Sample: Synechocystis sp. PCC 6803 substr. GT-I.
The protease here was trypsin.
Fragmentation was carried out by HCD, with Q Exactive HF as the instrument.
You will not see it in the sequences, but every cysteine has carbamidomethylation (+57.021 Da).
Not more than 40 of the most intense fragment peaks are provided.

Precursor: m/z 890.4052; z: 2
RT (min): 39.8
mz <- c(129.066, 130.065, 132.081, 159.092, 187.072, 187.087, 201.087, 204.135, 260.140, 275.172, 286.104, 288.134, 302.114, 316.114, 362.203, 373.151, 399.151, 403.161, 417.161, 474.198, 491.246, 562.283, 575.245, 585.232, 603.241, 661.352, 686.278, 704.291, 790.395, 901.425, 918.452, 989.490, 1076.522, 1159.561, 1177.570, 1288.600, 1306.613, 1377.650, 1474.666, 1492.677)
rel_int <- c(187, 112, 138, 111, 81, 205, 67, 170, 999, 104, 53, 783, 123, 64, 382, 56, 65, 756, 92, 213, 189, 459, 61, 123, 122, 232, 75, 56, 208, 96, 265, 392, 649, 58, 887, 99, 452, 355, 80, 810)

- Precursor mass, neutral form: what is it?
  That works out to 1778.796 Da: (m/z − 1.00728) × 2.

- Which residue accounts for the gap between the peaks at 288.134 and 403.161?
  Difference 115.027, in line with aspartate (D) (residue mass 115.027).

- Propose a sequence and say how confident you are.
  TWDAETSAQEVAESAGK, probability 99%

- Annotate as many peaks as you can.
  y2 204.135
y3 275.172
y4 362.203
y5 491.246
y6 562.283
y7 661.352
y8 790.395
y9 918.452
y10 989.490
y11 1076.522
y12 1177.570
y13 1306.613
y14 1377.650
y15 1492.677
b2 288.134
b3 403.161
b4 474.198
b5 603.241
b6 704.291
y9-NH3 901.425
y12-H2O 1159.561
y13-H2O 1288.600
y15-H2O 1474.666
b5-H2O 585.232
b6-H2O 686.278
a2 260.140
a5 575.245
int. AG 129.066
int. DA 187.072
int. AE 201.087
int. WD 302.114
int. DAE 316.114
int. WDA 373.151
int. DAET 417.161
immonium W 159.092

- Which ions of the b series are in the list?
  b2, b3, b4, b5 and b6.

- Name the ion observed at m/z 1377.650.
  The identity of the m/z 1377.650 peak is y14: the last 14 residues (AETSAQEVAESAGK), charge 1+.